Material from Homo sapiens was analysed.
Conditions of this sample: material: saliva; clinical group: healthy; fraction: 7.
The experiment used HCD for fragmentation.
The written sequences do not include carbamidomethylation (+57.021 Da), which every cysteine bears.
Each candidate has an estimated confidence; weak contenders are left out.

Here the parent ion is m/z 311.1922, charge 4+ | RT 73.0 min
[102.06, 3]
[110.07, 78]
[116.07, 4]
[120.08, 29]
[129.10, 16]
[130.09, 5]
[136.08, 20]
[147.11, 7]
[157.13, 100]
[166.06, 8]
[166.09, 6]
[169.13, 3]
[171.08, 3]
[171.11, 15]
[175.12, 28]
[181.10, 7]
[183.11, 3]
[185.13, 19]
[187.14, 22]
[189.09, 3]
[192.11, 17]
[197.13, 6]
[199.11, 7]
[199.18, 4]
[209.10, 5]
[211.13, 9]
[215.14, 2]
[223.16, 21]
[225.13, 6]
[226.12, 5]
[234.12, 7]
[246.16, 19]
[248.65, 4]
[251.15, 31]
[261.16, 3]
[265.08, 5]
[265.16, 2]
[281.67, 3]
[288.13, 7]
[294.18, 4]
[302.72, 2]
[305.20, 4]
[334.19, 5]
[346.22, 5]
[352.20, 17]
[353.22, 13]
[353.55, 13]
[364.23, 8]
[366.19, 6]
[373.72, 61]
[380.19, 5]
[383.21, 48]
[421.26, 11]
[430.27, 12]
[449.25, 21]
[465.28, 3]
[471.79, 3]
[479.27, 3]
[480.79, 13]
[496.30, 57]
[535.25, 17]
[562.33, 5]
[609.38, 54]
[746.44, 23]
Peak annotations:
175.12,y1 +R
246.16,y2 +A
383.21,y3 +H
192.11,y3 2+
496.30,y4 +L
248.65,y4 2+
609.38,y5 +L
305.20,y5 2+
480.79,y8 2+ +TLH
353.22,y9 3+ +P
265.16,y9 4+
185.13,b2 +AL
366.19,y3-NH3
479.27,y4-NH3
471.79,y8-H2O 2+
157.13,a2
171.11,internal PT-CO
181.10,internal PT-H2O
187.14,internal TL-CO
197.13,internal TL-H2O
199.11,internal PT
209.10,internal HA
215.14,internal TL
223.16,internal LH-CO
251.15,internal LH
334.19,internal TLH-H2O
352.20,internal TLH
364.23,internal LHL
449.25,internal PTLH
465.28,internal TLHL
562.33,internal PTLHL
110.07,Imm-H
353.55,y9 3+ M+1
Candidate: ALPTLHLLHAR - very strong, 99%
Calculated monoisotopic mass: 1240.7404 Da
Error: -0.6 ppm
Backbone bonds with an ion: 7 of 10
From protein: Glutathione hydrolase 6 (GGT6, Q6P531)
Protein positions: 182-192
Species: Homo sapiens
Precursor neutral mass: 1240.740 Da
Order not fixed by the main ion series: A1-L2, T4-H6